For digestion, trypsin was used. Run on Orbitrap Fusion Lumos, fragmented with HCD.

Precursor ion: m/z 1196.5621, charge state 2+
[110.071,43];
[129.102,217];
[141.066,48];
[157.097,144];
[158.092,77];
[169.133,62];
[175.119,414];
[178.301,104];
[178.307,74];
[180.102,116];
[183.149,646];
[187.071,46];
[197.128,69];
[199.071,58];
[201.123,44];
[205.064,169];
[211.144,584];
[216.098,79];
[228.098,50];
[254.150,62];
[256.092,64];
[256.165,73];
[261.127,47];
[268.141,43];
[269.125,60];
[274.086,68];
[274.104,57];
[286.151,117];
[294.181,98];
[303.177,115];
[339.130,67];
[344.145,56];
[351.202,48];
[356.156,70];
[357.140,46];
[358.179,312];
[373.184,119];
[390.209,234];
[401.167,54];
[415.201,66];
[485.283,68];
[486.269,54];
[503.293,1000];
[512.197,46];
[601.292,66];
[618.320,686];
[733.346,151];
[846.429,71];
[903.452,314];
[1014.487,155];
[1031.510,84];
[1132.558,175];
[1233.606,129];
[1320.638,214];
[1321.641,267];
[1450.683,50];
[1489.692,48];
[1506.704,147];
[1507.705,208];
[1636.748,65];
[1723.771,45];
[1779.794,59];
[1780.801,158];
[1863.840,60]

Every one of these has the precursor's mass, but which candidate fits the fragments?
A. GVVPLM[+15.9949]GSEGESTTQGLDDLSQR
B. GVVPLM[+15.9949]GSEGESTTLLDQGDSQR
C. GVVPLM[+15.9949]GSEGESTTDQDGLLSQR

The answer is A. b and y ions matched to peaks: 17 for A, 11 for B and 12 for C.

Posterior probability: 99%
Ions assigned: 129.10 = a2; 157.10 = b2; 158.09 = y1-NH3; 169.13 = int. VP-CO; 175.12 = y1; 183.15 = int. PL-CO; 187.07 = int. EG; 197.13 = int. VP; 201.12 = int. LS; 205.06 = int. M[+15.9949]G; 211.14 = int. PL; 216.10 = int. SQ; 256.09 = int. GSE-H2O; 256.17 = b3; 261.13 = int. LM[+15.9949]; 274.10 = int. GSE; 286.15 = y2-NH3; 303.18 = y2; 344.15 = int. LDD; 358.18 = int. PLM[+15.9949]; 373.18 = y3-NH3; 390.21 = y3; 401.17 = int. GLDD; 415.20 = int. PLM[+15.9949]G; 485.28 = y4-H2O; 486.27 = y4-NH3; 503.29 = y4; 601.29 = y5-NH3; 618.32 = y5; 733.35 = y6; 846.43 = y7; 903.45 = y8; 1014.49 = y9-NH3; 1031.51 = y9; 1132.56 = y10; 1233.61 = y11; 1320.64 = y12; 1321.64 = y12 M+1; 1489.69 = b15; 1506.70 = y14; 1507.71 = y14 M+1; 1779.79 = y17